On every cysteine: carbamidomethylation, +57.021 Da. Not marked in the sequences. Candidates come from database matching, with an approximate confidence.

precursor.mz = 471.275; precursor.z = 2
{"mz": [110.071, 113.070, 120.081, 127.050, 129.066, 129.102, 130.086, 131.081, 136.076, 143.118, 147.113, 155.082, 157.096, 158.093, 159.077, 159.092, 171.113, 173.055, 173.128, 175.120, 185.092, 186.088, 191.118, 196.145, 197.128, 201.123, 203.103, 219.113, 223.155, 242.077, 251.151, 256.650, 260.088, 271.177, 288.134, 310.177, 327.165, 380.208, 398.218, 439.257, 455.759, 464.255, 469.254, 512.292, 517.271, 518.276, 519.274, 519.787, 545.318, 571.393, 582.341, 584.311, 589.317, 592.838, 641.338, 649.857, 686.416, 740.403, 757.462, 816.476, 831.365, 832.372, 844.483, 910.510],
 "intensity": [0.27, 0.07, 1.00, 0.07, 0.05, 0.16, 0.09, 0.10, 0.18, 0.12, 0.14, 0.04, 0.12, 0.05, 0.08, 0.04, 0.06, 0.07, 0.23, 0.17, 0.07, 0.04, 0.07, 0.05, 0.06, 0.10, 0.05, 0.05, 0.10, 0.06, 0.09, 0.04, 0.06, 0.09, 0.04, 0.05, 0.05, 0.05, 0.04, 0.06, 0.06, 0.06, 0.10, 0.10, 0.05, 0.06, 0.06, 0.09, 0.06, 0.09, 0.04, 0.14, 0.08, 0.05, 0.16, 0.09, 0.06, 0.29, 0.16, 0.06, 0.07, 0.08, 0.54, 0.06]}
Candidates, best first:
1) PSADLLGLR (favoured)
2) PSIDQILR (outside chance)
Another sequence also explains some of the peaks.
Observed mass: 940.535 Da
Annotation, taking the likeliest candidate: y1 at 175.120, y5 at 571.393, y6 at 686.416, y7 at 757.462, y8 at 844.483, b2 at 185.092, y1-NH3 at 158.093, y2-NH3 at 271.177, a2 at 157.096

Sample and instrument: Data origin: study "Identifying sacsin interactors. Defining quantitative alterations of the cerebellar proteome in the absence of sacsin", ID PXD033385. The study covers Homo sapiens and Mus musculus. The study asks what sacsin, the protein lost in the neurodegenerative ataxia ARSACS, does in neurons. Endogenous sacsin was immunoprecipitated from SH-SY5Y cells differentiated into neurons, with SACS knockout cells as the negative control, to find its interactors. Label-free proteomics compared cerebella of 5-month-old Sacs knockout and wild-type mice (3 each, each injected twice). Recorded for this sample: strain: C57BL/6; material: cerebellum; genotype: Sacs knockout; extract: whole tissue lysate (8 M urea); method: Orbitrap Exploris 480. The sample was digested using trypsin. Fragmentation technique: HCD.